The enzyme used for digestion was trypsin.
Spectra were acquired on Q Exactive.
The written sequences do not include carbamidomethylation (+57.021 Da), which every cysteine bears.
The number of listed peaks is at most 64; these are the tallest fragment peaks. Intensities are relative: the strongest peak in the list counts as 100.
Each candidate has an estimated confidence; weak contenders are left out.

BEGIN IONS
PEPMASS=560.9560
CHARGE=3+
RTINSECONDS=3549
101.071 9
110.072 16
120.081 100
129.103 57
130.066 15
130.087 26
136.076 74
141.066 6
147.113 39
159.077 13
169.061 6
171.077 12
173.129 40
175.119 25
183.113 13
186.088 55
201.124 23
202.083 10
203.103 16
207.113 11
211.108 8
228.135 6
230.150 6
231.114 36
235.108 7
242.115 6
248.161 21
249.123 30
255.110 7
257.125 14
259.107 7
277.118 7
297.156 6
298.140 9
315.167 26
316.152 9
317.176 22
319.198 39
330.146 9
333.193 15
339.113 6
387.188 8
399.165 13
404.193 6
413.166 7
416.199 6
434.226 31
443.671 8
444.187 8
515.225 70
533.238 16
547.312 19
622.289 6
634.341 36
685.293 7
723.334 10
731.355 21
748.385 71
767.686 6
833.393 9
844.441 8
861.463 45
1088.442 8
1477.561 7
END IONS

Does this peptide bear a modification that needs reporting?
The answer is no.

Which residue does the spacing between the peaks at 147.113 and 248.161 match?
It works out to 101.048, which fits threonine (T) (residue mass 101.048).

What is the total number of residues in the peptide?
Peptide length = 16 residues.

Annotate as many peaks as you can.
y1 +K 147.113
y2 +T 248.161
y3 +A 319.198
y4 +D 434.226
y5 +L 547.312
y6 +S 634.341
y7 +N 748.385
y8 +L 861.463
b2 +EF 277.118
b5 +ANA 533.238
y1-H2O 129.103
y1-NH3 130.087
y2-H2O 230.150
y7-NH3 731.355
y8-NH3 844.441
b2-H2O 259.107
b3-H2O 330.146
b4-H2O 444.187
b5-H2O 515.225
a2 249.123
internal-AS-H2O 141.066
internal-AS 159.077
internal-TV-CO 173.129
internal-TV-H2O 183.113
internal-AN 186.088
internal-TV 201.124
internal-NS 202.083
internal-LN 228.135
internal-ANA 257.125
internal-LNS-H2O 297.156
internal-SLD-H2O 298.140
internal-LNS 315.167
internal-SLD 316.152
internal-SLDA 387.188
internal-FANA 404.193
immonium F 120.081

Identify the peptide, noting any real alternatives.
{"EFANASTVLNSLDATK": "99%"}